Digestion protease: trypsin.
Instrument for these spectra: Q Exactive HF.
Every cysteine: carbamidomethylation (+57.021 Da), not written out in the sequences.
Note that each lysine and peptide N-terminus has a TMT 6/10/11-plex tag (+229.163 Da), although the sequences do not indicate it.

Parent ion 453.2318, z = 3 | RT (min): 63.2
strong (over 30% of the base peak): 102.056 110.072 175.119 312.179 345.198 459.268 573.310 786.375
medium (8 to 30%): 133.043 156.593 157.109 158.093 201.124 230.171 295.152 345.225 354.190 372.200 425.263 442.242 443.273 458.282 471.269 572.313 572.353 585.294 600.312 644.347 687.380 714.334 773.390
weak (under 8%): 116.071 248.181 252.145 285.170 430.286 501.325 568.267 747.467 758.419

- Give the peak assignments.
  175.12 (y1+ +R); 312.18 (y2+ +H); 156.59 (y2++); 425.26 (y3+ +L); 585.29 (y4+ +C); 714.33 (y5+ +E); 345.20 (b1+ +D); 458.28 (b2+ +L); 573.31 (b3+ +D); 644.35 (b4+ +A); 773.39 (b5+ +E); 157.11 (y1-H2O+); 158.09 (y1-NH3+); 295.15 (y2-NH3+); 568.27 (y4-NH3+); 430.29 (a2+); 102.06 (E immonium); 110.07 (H immonium); 133.04 (C(cam) immonium); 230.17 (intact tag)

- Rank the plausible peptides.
  DLDAECLHR (confidence 0.99)